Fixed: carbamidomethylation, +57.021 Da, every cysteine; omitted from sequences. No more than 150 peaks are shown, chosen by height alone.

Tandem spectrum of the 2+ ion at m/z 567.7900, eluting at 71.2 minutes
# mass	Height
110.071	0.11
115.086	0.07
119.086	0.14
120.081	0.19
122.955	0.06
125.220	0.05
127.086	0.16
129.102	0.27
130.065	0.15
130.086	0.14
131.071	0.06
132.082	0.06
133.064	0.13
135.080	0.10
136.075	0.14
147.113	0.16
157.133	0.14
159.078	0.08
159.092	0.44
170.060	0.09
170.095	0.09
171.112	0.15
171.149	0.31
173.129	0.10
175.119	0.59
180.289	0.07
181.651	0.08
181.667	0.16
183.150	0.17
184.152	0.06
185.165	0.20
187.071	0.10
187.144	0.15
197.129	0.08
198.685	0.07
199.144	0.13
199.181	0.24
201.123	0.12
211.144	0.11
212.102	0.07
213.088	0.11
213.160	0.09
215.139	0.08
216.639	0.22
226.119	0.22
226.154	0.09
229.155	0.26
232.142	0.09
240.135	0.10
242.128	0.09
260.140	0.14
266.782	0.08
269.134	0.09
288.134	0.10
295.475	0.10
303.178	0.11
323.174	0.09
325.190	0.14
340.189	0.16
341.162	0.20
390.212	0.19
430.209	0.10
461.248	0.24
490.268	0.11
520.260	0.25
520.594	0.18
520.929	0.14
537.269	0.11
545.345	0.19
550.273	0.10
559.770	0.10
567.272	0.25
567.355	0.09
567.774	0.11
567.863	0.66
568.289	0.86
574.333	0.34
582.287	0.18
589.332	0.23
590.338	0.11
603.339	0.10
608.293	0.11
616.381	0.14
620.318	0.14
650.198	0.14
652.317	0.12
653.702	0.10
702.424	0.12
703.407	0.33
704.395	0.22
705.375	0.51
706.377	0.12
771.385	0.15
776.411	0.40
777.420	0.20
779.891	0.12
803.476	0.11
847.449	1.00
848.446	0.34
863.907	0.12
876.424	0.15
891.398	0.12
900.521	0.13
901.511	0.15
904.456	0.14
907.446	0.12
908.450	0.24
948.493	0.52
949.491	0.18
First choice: WTAAMLASGAR (0.99)
Modifications: none
Formula: C49H79N15O14S
Protein: Thymidine phosphorylase (deoA, P9WFS1)
Protein positions: 63-73
Species: Mycobacterium tuberculosis
Precursor neutral mass: 1133.565 Da
Order not shown by the fragments: G9-A10
Matched peaks:
159.092,Imm-W
175.119,y1
260.140,a2
288.134,b2
303.178,y3
341.162,b3-H2O
390.212,y4
430.209,b4
461.248,y5
574.333,y6
705.375,y7
706.377,y7 13C
776.411,y8
777.420,y8 13C
847.449,y9
848.446,y9 13C
948.493,y10
949.491,y10 13C

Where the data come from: Material from Mycobacterium tuberculosis H37Rv was analysed. Enzymatic digestion was performed using trypsin. Acquisition was done on Orbitrap Eclipse.